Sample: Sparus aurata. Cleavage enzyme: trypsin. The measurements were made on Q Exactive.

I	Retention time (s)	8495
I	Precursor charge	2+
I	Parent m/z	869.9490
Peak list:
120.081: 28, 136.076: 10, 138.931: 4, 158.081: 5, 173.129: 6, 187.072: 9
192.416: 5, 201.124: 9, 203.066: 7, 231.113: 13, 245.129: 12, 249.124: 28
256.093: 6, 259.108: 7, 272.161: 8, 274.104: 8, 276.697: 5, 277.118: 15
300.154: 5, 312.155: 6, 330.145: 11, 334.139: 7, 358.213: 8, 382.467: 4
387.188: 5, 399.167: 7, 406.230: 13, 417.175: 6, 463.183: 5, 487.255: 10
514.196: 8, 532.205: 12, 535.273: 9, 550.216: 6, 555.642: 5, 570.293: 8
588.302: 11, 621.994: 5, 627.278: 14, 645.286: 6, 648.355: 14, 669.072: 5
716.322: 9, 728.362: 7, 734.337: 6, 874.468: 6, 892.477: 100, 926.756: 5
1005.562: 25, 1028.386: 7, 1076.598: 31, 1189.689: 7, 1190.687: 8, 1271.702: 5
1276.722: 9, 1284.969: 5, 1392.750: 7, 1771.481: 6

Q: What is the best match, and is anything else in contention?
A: EFADSLAIPFLETSAK
How sure: confident

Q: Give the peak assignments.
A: 120.081 imm F, 187.072 int(AD), 201.124 y2-NH3, 203.066 int(DS), 245.129 int(PF), 249.124 a2, 256.093 int(ADS-H2O), 259.108 b2-H2O, 272.161 int(SLA), 274.104 int(ADS), 277.118 b2, 330.145 b3-H2O, 334.139 int(FAD), 358.213 int(IPF), 387.188 int(ADSL), 406.230 y4, 463.183 b4, 487.255 int(PFLE), 532.205 b5-H2O, 535.273 y5, 550.216 b5, 588.302 int(PFLET), 645.286 b6-H2O, 648.355 y6, 716.322 b7-H2O, 734.337 b7, 874.468 y8-H2O, 892.477 y8, 1005.562 y9, 1076.598 y10, 1189.689 y11, 1190.687 y11 isotope, 1276.722 y12

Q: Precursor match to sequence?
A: A theoretical m/z of 869.9485 puts the error at +0.5 ppm.

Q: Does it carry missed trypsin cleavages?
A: None were missed.

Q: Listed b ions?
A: b2, b4, b5 and b7.

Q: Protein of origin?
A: Ras-related protein Rab-1A-like (rab1ba, A0A671XS07), residues 196 to 211.